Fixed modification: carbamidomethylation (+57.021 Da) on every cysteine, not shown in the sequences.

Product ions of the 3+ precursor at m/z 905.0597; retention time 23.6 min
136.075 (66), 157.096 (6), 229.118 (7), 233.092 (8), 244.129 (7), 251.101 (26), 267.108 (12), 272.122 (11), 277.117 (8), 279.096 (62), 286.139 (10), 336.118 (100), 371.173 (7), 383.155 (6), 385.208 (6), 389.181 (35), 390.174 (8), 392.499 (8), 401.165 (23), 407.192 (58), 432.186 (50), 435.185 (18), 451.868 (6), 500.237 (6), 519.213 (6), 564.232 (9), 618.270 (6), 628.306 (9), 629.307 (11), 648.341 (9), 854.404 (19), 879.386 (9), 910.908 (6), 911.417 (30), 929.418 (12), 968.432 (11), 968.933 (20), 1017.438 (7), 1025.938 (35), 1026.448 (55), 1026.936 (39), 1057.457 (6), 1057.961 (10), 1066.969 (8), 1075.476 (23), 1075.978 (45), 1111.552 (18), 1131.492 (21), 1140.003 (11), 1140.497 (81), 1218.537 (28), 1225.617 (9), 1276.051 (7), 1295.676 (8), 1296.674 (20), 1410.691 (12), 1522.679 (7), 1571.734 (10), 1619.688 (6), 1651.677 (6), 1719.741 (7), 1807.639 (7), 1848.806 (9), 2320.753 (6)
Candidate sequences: {"YDGVEVDDSYCDALTRPEPVHEF": 0.99}
Modifications: only the fixed ones
Monoisotopic mass: 2712.1650 Da
Precursor mass error: -2.8 ppm
Share of listed intensity explained: 65%
Backbone bonds with an ion: 13 of 22
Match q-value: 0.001
Source protein: ADAMTS-like protein 2 (Adamtsl2, Q7TSK7)
Residues: 600-622
Measured neutral mass: 2712.157 Da
Order taken from the database: Y1-D2, S9-C11, A13-L14, T15-R16, P17-E18, P19-V20, H21-F23
Peak assignments:
136.075 66 imm Y
157.096 6 internal-GV
229.118 7 internal-VE
233.092 8 ?
244.129 7 ?
251.101 26 a2
267.108 12 internal-HE
272.122 11 internal-DGV
277.117 8 y2-18
279.096 62 b2
286.139 10 internal-GVE
336.118 100 b3
371.173 7 ?
383.155 6 ?
385.208 6 internal-GVEV
389.181 35 ?
390.174 8 ?
392.499 8 ?
401.165 23 internal-DGVE
407.192 58 a4
432.186 50 y3
435.185 18 b4
451.868 6 ?
500.237 6 ?
519.213 6 ?
564.232 9 b5
618.270 6 ?
628.306 9 y5
629.307 11 ?
648.341 9 y11^2
854.404 19 y7
879.386 9 ?
910.908 6 y15^2
911.417 30 ?
929.418 12 ?
968.432 11 y16^2
968.933 20 y16^2 M+1
1017.438 7 y17-17^2
1025.938 35 y17^2
1026.448 55 y17^2 M+1
1026.936 39 ?
1057.457 6 ?
1057.961 10 ?
1066.969 8 y18-17^2
1075.476 23 y18^2
1075.978 45 y18^2 M+1
1111.552 18 y9
1131.492 21 y19-17^2
1140.003 11 y19^2
1140.497 81 ?
1218.537 28 ?
1225.617 9 ?
1276.051 7 ?
1295.676 8 y11
1296.674 20 ?
1410.691 12 y12
1522.679 7 ?
1571.734 10 ?
1619.688 6 ?
1651.677 6 ?
1719.741 7 ?
1807.639 7 ?
1848.806 9 ?
2320.753 6 ?

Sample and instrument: The sample under study is from Mus musculus. Sample details: strain: HEK293T (expression host); material: purified recombinant ADAMTSL2-Myc-6xHis protein. Cleaved with trypsin. Instrument: Q Exactive, HCD.